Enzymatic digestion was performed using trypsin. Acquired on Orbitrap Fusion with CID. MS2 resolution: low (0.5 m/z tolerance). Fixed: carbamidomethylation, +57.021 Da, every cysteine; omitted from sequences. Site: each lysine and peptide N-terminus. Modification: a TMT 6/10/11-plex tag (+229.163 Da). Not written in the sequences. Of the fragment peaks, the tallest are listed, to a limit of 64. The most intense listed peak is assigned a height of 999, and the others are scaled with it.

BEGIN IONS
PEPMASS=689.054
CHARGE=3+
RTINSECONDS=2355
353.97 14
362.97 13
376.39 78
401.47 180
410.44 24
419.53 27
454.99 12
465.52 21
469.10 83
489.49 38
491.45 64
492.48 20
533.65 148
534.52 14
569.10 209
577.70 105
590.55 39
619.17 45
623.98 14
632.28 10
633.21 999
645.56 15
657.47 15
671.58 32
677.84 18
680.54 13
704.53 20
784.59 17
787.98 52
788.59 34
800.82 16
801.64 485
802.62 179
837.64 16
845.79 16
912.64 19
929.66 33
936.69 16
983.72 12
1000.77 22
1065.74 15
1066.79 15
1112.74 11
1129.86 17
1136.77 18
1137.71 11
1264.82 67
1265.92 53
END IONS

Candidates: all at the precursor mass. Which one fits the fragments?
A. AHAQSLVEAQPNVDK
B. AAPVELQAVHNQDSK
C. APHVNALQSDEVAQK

A - AHAQSLVEAQPNVDK. Totals of matched b and y ions: 24 for A, 7 for B and 5 for C.

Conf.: 99%
Ions assigned:
y1+	376.39
y5++	401.47
a2+	410.44
b6++	419.53
y6++	465.52
b7++	469.10
b8++	533.65
b9++	569.10
y3+	590.55
b10++	633.21
y10++	671.58
y4+	704.53
b13++	787.98
y5+	801.64
y5+ M+1	802.62
y6+	929.66
b7+	936.69
y7+	1000.77
b8+	1065.74
b9+	1136.77
b9+ M+1	1137.71
b10+	1264.82
b10+ M+1	1265.92